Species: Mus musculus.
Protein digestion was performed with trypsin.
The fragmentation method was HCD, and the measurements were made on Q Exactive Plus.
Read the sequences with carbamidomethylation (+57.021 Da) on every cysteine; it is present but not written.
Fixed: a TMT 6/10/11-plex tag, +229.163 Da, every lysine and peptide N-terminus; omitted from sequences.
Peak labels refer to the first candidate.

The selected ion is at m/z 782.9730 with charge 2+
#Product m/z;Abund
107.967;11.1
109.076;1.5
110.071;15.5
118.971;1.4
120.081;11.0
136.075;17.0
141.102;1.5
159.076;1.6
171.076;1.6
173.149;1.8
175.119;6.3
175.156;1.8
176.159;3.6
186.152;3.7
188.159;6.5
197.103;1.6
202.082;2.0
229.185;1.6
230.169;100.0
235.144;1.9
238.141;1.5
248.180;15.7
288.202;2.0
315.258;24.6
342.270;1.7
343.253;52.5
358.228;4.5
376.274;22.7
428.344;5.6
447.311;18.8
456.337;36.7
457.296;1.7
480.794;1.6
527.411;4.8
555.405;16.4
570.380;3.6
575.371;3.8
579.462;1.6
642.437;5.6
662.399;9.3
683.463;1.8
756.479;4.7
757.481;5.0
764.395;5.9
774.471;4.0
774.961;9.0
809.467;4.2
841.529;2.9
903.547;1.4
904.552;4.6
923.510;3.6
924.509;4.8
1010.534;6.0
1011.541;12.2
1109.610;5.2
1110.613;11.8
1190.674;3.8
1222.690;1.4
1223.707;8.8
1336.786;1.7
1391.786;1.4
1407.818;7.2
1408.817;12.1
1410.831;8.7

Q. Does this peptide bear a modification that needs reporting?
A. None.

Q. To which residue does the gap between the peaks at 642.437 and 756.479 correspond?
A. The distance between the peaks is 114.042, which fits the residue mass of asparagine (N), 114.043.

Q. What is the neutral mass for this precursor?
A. Computed: 1563.931 Da. Method: (m/z − 1.00728) × 2.

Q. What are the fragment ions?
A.
120.081 → immonium F
202.082 → int SN
230.169 → intact tag
315.258 → a1
343.253 → b1
376.274 → y1
428.344 → a2
447.311 → y2
456.337 → b2
527.411 → a3
555.405 → b3
575.371 → y3
642.437 → b4
662.399 → y4
756.479 → b5
809.467 → y5
903.547 → b6
923.510 → y6
1010.534 → y7
1109.610 → y8
1222.690 → y9

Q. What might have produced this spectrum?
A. LIVSNFSQAK (secure, 99%)